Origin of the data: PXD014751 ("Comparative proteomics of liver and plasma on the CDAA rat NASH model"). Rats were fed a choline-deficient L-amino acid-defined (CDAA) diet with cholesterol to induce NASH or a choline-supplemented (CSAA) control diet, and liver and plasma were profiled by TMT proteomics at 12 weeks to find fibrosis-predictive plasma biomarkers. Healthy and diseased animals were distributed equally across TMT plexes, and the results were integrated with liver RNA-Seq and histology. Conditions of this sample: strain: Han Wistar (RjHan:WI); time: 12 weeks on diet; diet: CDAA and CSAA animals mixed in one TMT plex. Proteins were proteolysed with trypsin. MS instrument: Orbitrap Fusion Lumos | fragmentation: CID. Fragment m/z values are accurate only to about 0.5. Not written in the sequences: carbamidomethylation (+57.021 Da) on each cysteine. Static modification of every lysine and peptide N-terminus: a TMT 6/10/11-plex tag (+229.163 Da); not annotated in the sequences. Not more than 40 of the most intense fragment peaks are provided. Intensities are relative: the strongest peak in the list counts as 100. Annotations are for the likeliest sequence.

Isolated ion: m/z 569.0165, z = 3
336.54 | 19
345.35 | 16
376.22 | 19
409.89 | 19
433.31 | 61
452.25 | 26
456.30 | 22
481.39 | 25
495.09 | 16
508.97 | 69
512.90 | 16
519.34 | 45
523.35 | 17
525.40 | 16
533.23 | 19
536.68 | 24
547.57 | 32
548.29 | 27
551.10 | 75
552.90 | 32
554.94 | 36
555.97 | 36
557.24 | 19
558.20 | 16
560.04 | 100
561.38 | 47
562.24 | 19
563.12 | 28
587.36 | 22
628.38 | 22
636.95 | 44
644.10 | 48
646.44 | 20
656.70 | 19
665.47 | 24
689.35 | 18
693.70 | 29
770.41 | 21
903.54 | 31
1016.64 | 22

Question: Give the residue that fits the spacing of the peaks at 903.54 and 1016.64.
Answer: Observed difference: 113.10. Matching residue: leucine or isoleucine (L/I). Residue mass: 113.08.

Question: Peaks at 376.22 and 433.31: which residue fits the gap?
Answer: The difference is 57.09, which corresponds to glycine (G), residue mass 57.02.

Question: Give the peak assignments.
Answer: 376.22 y1; 433.31 y2; 561.38 y3; 689.35 y4; 345.35 y4 2+; 646.44 b4; 903.54 b7; 452.25 b7 2+; 1016.64 b8; 508.97 b8 2+; 636.95 b10 2+; 665.47 b11 2+; 519.34 a3; 563.12 parent-H2O 3+; 562.24 y3 isotope

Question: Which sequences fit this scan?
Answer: LGFVSGLIQQGK (near certain, 99%)

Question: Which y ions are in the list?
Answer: y1, y2, y3 and y4.

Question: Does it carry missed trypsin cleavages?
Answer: Missed cleavages: none.

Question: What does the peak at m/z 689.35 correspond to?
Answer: What appears at m/z 689.35 is y4, namely the last 4 residues (QQGK), charge 1+.